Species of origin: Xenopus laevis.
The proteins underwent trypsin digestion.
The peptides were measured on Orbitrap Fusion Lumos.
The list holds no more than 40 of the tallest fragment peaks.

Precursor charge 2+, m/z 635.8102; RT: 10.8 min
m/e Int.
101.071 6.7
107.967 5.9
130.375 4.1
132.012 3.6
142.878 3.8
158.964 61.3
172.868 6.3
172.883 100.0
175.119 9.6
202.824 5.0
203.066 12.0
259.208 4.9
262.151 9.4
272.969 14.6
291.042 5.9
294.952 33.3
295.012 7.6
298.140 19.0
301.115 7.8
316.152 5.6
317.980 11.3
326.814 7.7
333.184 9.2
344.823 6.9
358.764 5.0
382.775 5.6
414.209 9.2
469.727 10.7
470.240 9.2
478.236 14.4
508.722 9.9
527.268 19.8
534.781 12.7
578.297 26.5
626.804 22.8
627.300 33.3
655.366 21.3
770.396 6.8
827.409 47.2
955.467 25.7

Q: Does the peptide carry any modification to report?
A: No.

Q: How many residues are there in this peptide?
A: 12 residues in total.

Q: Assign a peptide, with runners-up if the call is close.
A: DSLQGDKGHASR (99%)

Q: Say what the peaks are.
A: y1 = 175.119 | y2 = 262.151 | y3 = 333.184 | y4 = 470.240 | y5 = 527.268 | y6 = 655.366 | y7 = 770.396 | y8 = 827.409 | y8 2+ = 414.209 | y9 = 955.467 | y9 2+ = 478.236 | y10 2+ = 534.781 | y11 2+ = 578.297 | b2 = 203.066 | b3 = 316.152 | b9 2+ = 469.727 | b3-H2O = 298.140 | p-H2O 2+ = 626.804 | p-NH3 2+ = 627.300 | QGD internal = 301.115 | immonium Q = 101.071